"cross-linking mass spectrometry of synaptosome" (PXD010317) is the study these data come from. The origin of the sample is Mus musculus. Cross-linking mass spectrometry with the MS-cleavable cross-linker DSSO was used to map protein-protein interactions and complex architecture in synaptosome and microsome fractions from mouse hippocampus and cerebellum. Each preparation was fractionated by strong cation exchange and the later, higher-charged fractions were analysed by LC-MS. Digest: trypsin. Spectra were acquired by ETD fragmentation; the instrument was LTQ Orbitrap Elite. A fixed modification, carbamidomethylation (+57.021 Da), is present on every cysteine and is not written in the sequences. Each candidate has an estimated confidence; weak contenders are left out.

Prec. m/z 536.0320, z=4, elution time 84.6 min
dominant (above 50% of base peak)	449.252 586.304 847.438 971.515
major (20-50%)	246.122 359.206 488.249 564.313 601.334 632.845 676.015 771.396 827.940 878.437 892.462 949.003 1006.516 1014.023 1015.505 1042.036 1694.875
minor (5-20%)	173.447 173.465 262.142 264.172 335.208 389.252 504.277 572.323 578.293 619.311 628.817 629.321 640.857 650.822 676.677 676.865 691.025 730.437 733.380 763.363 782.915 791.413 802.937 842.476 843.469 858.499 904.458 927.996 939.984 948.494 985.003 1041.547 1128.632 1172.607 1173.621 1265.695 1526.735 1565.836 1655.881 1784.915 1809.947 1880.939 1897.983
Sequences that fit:
* VFANEVNSHREQIIELDK (high)
Formula: C93H149N27O31; Theoretical neutral mass: 2140.0913 Da; Explained intensity: 80%; Protein: Dystonin (Dst, Q91ZU6); Residues: 6462-6479
Fragment annotation: 449.252 c4, 847.438 z14^2, 586.304 c10^2, 971.515 z8, 892.462 c15^2, 359.206 z3, 1006.516 c17^2, 564.313 z9^2, 771.396 c13^2, 1015.505 c9, 878.437 c8, 632.845 z10^2, 488.249 z4, 601.334 z5, 827.940 c14^2, 949.003 c16^2, 246.122 z2, 1694.875 z14+H, 676.015 z17^3, 782.915 z13^2, 650.822 c11^2, 842.476 z7, 1128.632 z9+H, 1265.695 z10+H, 335.208 c3, 578.293 c5, 904.458 z15^2, 939.984 z16^2, 264.172 c2, 791.413 c7, 733.380 z12^2, 858.499 y7, 730.437 y6, 262.142 y2, 1565.836 z13+H